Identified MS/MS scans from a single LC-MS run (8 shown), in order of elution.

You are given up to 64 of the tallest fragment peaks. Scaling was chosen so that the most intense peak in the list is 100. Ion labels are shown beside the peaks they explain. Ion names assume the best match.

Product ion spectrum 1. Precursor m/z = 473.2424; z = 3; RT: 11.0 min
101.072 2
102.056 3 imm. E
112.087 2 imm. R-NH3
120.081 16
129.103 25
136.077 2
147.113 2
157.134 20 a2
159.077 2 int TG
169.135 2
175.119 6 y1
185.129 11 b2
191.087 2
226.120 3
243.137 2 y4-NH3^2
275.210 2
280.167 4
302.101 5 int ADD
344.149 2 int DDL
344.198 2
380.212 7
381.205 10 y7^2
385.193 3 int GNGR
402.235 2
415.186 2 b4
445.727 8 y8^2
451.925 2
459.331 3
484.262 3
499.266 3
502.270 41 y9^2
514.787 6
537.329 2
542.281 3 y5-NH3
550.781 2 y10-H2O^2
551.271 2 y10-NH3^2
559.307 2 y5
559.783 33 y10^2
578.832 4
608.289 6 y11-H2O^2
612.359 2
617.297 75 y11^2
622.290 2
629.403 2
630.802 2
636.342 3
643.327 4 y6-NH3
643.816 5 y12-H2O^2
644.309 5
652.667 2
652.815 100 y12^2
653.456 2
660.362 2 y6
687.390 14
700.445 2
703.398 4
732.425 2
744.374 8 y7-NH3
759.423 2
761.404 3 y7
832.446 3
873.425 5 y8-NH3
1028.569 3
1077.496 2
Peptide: IADDLETTGNGRR (very strong, 99%)
Protein match: Leucine--tRNA ligase (leuS, Q72CT7)
Probably mixed in: FDKPVEDEAIKK, 3+, precursor 473.59. Ions: 147.113 = y1, 275.210 = y2, 459.331 = y4, 703.398 = y6, 832.446 = y7, 1028.569 = y9

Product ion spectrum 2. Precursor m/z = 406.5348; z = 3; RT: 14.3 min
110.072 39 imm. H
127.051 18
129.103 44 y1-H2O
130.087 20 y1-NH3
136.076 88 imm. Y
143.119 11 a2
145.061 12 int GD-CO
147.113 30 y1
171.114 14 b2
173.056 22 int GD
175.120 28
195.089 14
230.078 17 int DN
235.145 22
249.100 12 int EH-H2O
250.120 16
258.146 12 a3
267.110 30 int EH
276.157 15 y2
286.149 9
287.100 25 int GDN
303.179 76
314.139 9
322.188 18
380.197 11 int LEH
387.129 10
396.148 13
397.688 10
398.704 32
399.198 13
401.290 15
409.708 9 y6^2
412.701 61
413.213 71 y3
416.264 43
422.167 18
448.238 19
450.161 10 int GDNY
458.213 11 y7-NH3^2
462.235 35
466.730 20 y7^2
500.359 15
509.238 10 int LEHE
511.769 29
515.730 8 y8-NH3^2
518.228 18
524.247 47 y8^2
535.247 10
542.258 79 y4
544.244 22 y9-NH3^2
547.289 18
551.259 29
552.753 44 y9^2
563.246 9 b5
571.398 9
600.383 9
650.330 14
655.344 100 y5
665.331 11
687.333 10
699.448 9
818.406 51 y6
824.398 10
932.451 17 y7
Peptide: LGDNYLEHEK (very strong, 99%)
Protein match: Menaquinone reductase, iron-sulfur cluster-binding subunit (qrcC, Q72E85)
Probably mixed in: GHHLAGNHVVAIIGAR, 4+, precursor 406.23. Ions: 175.120 = y1, 195.089 = b2, 303.179 = y3, 416.264 = y4, 600.383 = y6, 687.333 = b7, 824.398 = b8

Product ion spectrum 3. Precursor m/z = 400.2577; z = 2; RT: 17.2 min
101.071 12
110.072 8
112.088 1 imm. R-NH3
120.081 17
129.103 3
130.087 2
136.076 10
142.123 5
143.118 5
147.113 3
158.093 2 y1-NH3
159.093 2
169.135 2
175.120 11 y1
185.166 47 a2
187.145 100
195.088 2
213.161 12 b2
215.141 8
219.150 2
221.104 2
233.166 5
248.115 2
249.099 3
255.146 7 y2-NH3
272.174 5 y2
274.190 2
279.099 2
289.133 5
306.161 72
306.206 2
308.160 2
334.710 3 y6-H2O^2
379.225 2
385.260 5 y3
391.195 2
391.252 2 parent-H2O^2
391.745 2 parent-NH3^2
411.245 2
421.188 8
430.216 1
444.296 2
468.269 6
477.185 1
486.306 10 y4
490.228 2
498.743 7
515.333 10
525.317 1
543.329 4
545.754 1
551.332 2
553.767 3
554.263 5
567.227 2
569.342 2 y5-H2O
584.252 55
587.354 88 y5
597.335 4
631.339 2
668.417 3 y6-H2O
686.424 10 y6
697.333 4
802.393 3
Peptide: LVTTLPR (very strong, 99%)
Protein match: Iron-sulfur cluster-binding protein (DVU_3033, Q726S3)

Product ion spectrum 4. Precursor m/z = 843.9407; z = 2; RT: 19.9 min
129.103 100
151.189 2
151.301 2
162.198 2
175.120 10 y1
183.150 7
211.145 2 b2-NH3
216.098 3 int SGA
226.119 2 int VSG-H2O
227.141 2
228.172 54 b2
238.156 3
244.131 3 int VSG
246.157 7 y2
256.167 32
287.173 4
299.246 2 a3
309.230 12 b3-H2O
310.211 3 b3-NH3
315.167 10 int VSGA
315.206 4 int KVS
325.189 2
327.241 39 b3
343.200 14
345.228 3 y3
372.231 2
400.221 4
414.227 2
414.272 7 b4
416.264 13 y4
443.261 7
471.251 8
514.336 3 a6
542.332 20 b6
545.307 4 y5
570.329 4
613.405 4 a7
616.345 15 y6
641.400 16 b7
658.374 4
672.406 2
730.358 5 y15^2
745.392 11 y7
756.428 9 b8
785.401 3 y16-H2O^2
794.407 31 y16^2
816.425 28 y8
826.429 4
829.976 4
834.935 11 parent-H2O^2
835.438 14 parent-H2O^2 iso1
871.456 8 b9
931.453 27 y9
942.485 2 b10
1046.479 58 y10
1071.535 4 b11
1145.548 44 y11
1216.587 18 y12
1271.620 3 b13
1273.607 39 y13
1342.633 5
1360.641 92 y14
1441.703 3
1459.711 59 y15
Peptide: VKVSGAVDDAEAEAVAR (very strong, 99%)
Protein match: Arginine biosynthesis bifunctional protein ArgJ (argJ, P62060)

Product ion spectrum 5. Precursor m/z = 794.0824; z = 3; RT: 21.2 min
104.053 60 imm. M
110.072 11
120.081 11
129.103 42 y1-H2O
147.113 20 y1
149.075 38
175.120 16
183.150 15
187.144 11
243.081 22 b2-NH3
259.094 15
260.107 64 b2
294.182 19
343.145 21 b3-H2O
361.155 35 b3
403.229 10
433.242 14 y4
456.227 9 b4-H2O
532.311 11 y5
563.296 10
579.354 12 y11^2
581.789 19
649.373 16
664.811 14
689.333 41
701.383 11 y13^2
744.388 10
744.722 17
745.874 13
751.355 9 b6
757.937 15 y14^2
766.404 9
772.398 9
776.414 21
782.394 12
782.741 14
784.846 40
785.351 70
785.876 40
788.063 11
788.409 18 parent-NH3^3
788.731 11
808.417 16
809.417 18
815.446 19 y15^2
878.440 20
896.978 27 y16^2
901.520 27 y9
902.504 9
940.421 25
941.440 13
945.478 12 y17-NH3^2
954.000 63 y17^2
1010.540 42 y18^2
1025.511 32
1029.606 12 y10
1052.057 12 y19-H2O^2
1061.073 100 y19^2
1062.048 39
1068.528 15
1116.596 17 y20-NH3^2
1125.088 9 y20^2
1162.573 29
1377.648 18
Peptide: MQTINYDIEDKKGNVVVNTAK (very strong, 99%)
Protein match: Global nitrogen regulator NrpR (nrpR, Q6LZL7)

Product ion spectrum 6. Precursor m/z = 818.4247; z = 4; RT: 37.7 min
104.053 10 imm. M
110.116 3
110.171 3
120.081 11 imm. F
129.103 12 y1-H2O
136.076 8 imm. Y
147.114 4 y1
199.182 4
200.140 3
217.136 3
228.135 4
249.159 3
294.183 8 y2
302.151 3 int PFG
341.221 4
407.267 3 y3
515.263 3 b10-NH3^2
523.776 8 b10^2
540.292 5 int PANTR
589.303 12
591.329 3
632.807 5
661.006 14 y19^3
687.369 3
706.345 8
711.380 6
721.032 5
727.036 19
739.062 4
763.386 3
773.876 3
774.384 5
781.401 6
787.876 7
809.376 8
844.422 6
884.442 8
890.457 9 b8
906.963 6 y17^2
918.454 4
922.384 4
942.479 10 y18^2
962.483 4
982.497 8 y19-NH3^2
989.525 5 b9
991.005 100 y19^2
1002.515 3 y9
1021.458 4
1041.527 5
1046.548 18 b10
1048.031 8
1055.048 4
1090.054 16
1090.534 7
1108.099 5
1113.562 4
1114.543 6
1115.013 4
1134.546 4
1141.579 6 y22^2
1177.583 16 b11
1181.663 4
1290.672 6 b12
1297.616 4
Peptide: KNAQFPFGVGMLPANTRPGSPTGGGNFYIFK (strong, 90%)
Protein match: ABC transporter, periplasmic substrate-binding protein (DVU_3162, Q725I7)

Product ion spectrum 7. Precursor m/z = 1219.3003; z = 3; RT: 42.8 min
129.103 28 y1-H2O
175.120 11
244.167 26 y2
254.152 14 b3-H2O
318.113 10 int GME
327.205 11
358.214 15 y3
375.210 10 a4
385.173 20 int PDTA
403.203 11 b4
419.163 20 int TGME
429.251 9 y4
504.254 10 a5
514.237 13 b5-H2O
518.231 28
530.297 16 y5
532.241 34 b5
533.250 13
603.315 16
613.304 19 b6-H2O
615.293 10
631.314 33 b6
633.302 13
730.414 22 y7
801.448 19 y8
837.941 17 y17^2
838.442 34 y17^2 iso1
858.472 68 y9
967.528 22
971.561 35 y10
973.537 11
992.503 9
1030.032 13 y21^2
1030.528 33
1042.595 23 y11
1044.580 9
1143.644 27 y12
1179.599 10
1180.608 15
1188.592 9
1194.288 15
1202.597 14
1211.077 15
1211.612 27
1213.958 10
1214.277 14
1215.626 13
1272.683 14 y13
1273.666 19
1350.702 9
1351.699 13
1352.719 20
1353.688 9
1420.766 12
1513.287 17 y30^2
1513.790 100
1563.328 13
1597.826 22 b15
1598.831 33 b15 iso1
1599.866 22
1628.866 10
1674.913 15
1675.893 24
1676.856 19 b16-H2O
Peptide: LTGMEVPTELERAGIPDTAPASFETALGASLTANPK (strong, 90%)
Protein match: Type I secretion outer membrane protein, TolC family (DVU_1013, Q72DB6)

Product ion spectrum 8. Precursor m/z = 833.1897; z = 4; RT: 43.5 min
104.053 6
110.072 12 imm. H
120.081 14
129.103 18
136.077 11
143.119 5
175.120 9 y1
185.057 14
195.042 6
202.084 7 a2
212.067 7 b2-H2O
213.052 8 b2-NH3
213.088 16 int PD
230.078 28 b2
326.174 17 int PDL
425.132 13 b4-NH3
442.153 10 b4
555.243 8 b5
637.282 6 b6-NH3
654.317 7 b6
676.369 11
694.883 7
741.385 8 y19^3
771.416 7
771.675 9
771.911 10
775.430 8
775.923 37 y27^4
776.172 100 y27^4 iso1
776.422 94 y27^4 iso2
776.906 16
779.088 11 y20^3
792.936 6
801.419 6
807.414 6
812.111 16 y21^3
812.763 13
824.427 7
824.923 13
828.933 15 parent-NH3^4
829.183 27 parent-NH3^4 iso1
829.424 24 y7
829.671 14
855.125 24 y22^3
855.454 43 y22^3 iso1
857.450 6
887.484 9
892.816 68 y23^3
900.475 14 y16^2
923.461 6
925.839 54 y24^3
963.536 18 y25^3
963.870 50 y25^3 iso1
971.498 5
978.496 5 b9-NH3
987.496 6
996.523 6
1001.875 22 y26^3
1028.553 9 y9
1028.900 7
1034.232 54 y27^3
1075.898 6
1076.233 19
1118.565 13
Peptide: DNPDLVLEVLREHSETVLEIAQQGANQRR (strong, 90%)
Protein match: DSBA-like thioredoxin domain protein (DVU_0034, Q72G27)

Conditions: The study covers Nitratidesulfovibrio vulgaris str. Hildenborough and Methanococcus maripaludis S2. Stationary-phase cells pelleted, washed, sonicated in Tris; 100 µg protein reduced, alkylated and trypsin-digested by protein aggregation capture; peptides analysed by EASY nanoLC1000 with Orbitrap Exploris 480 MS/MS, label-free. Proteolytic enzyme: trypsin. These are HCD spectra acquired on Orbitrap Exploris 480.